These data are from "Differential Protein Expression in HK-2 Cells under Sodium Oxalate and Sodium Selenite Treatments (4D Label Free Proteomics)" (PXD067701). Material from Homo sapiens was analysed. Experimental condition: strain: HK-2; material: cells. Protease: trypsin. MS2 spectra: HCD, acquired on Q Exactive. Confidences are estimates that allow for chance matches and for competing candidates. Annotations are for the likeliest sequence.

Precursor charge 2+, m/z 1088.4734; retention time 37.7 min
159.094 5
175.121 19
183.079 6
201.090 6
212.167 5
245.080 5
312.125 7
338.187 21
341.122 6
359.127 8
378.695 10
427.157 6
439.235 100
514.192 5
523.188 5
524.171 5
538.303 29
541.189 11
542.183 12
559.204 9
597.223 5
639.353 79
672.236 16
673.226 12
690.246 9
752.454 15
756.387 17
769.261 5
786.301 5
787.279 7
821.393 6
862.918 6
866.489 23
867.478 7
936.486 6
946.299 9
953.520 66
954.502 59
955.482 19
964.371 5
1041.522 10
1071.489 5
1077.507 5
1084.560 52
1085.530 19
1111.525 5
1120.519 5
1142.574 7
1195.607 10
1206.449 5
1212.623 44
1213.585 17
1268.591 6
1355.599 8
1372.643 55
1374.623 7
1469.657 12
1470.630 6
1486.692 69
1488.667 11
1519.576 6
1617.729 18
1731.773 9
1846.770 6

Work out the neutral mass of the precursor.
2174.932 Da, which is the difference m/z − 1.00728 multiplied by 2.

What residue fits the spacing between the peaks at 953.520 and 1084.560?
Peak-to-peak difference 131.040; matches methionine (M), residue mass 131.040.

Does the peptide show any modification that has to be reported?
Yes, list carbamidomethylation on C8.

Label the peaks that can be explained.
y1 175.121
b2-H2O 183.079
b2 201.090
int. ED 245.080
b3-H2O 312.125
y2 338.187
b4-H2O 427.157
y3 439.235
y4 538.303
b5-H2O 541.189
b5-NH3 542.183
b5 559.204
y5 639.353
b6-H2O 672.236
b6-NH3 673.226
b6 690.246
b7-NH3 787.279
y7 866.489
y8-NH3 936.486
b8-H2O 946.299
y8 953.520
y9 1084.560
y10-NH3 1195.607
y10 1212.623
y11-NH3 1355.599
y11 1372.643
y12-NH3 1469.657
y12 1486.692
b13-H2O 1519.576
y13 1617.729
y14 1731.773
y15 1846.770

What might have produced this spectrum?
EAEDNMNC[+57.0215]QMSNITVTYR
ID confidence: 0.99
Lower-ranked matches: none

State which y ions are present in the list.
y1, y2, y3, y4, y5, y7, y8, y9, y10, y11, y12, y13, y14 and y15.

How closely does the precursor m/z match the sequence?
The calculated m/z comes out at 1088.4588, for an error of +13.4 ppm.

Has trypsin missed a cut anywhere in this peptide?
No missed sites.

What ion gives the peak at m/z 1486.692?
Assignment for m/z 1486.692: y12, i.e. the last 12 residues (NCQMSNITVTYR), charge 1+.